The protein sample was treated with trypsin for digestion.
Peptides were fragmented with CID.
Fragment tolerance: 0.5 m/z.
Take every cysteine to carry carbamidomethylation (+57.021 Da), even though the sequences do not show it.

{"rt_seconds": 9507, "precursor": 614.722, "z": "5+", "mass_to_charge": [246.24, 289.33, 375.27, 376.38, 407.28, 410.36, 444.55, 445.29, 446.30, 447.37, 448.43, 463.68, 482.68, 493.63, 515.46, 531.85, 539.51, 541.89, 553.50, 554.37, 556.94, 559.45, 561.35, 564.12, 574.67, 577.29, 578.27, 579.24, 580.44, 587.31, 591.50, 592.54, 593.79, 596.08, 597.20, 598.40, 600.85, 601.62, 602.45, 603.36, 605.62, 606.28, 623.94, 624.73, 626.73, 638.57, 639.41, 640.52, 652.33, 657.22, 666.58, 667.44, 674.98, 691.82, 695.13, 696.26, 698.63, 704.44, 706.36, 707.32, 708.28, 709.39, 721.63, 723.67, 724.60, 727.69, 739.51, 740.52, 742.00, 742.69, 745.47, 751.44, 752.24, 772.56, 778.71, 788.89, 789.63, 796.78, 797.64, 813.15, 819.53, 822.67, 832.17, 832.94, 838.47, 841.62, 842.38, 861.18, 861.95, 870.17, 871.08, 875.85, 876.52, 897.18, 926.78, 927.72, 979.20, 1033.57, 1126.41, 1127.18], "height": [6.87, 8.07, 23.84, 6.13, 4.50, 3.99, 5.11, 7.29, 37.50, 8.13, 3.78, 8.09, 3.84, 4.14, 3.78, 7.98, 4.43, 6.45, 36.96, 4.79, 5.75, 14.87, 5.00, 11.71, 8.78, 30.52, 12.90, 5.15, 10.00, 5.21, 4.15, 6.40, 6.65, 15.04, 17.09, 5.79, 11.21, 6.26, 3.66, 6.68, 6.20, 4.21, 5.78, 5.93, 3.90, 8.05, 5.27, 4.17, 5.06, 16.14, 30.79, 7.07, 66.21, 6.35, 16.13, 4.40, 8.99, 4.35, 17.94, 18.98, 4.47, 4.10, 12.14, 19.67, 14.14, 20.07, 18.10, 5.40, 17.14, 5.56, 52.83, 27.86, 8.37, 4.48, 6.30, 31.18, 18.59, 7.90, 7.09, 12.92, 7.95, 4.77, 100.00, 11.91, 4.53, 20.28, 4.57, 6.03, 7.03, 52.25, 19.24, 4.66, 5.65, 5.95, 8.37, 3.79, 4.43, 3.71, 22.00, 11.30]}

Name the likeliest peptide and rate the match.
1. LKEHNISGLLIIGGFEAYHSALEMAEAR (0.99)

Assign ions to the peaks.
y2: 246.24
y5 2+: 289.33
y3: 375.27
y3 13C: 376.38
y4: 446.30
y4 13C: 447.37
b10 2+: 553.50
y5: 577.29
y5 13C: 578.27
y16 3+: 580.44
b12 2+: 666.58
y12 2+: 674.98
b13 2+: 695.13
b19 3+: 698.63
y6: 706.36
b14 2+: 723.67
b20 3+: 727.69
y13 2+: 739.51
b21 3+: 751.44
b22 3+: 788.89
y14 2+: 813.15
y7: 819.53
b23 3+: 832.17
y15 2+: 841.62
y16 2+: 870.17
b17 2+: 897.18
y17 2+: 926.78
b21 2+: 1126.41

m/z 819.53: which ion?
The peak at m/z 819.53 is y7: the last 7 residues (LEMAEAR), charge 1+.

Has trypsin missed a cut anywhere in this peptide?
1, on the C-terminal side of K2.

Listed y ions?
y2, y3, y4, y5, y6, y7, y12, y13, y14, y15, y16 and y17.